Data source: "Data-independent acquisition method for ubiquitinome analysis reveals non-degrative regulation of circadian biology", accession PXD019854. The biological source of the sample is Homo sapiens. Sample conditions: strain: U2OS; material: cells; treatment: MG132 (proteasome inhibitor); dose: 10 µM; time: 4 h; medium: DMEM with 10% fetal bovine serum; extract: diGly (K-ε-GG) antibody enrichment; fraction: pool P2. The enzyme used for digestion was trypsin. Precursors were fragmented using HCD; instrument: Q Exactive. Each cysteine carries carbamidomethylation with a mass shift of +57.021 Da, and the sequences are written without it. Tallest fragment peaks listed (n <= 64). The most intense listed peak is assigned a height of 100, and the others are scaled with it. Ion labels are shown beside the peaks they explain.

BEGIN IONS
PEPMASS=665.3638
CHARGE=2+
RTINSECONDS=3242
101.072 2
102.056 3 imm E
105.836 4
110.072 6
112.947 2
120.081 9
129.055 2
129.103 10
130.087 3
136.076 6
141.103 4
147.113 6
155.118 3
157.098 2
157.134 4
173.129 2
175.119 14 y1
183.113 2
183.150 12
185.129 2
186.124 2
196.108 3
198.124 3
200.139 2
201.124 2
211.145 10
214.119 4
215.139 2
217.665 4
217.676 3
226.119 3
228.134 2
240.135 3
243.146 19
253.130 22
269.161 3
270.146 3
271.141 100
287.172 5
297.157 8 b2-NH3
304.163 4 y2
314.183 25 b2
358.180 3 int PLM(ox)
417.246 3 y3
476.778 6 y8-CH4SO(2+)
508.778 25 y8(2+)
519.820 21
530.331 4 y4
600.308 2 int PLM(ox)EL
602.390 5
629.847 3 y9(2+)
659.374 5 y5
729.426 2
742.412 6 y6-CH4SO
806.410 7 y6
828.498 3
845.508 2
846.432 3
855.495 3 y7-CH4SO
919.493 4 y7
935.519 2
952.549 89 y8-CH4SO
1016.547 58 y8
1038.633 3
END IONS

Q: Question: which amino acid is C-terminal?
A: Arginine (R)

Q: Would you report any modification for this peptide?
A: Yes. Modification(s): a diglycine remnant of ubiquitin on K2 and oxidation on M5.

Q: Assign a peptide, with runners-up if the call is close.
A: AK(gg)PLM(ox)ELIER (prob. 99%)

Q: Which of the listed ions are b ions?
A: b2.

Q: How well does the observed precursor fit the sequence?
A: Compared with the calculated m/z (665.3634), the error amounts to +0.6 ppm.